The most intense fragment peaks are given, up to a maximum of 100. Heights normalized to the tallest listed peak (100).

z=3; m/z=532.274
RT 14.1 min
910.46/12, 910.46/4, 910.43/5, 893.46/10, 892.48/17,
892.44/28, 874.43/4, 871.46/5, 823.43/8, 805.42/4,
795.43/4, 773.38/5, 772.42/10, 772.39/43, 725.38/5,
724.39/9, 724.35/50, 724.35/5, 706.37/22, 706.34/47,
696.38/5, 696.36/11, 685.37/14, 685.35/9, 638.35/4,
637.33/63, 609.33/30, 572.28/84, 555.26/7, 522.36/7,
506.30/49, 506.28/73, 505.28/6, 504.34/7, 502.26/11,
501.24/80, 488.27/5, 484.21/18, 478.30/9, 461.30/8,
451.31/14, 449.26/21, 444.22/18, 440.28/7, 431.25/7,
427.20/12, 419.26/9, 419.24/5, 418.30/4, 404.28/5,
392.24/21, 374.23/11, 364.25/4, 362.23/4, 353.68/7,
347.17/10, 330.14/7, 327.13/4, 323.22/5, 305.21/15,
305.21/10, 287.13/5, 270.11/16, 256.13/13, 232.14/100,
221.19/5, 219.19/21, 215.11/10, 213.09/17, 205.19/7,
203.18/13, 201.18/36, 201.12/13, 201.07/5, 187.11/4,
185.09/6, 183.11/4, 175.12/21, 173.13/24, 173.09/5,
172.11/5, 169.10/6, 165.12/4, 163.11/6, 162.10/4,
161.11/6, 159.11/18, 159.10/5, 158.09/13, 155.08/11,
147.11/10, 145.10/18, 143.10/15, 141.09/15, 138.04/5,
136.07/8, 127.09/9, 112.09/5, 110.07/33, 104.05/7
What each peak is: 232.14 = y2, 572.28 = y6, 501.24 = y5, 506.28 = b3, 637.33 = b4, 724.35 = b5, 706.34 = b5-H2O, 772.39 = y8, 609.33 = a4, 892.44 = b7-H2O, 173.13 = internal SL-CO, 175.12 = y1, 449.26 = b2, 392.24 = b1, 444.22 = y4, 484.21 = y5-NH3, 159.11 = internal SV-CO, 213.09 = internal PD, 270.11 = internal GPD, 305.21 = whole tag, 685.37 = y7, 158.09 = y1-NH3, 201.12 = internal SL, 910.46 = b7, 427.20 = y4-NH3, 215.11 = y2-NH3, 347.17 = y3, 478.30 = a3, 823.43 = b6, 330.14 = y3-NH3, 555.26 = y6-NH3, 431.25 = b2-H2O, 104.05 = M immonium, 169.10 = internal SV-H2O, 185.09 = internal PD-CO, 112.09 = R-NH3 immonium, 488.27 = b3-H2O, 871.46 = y9, 327.13 = internal GPDG, 187.11 = internal SV, 805.42 = b6-H2O, 364.25 = a1
Proposed peptide: [iTRAQ8plex]-SGGMSVSLAGPDGR
ID confidence: firm, 99%
PTMs: an iTRAQ 8-plex tag on the N-terminus; Molecular formula: C58[13C]7H111N20[15N]O23S; Calculated mass: 1593.8088 Da; Matched intensity: 63%; Bond coverage: 13 of 13; Residues the ladder does not order: none

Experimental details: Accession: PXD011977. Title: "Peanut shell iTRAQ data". The sample was obtained from Arachis hypogaea. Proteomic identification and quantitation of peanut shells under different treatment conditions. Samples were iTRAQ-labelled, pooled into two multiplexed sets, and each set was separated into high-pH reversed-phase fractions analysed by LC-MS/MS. Sample conditions: run type: fraction series; material: shell; extract: high-pH reversed-phase peptide fraction; itraq channels: mixed treatment conditions. Proteins were proteolysed with trypsin. Instrument for these spectra: TripleTOF 5600.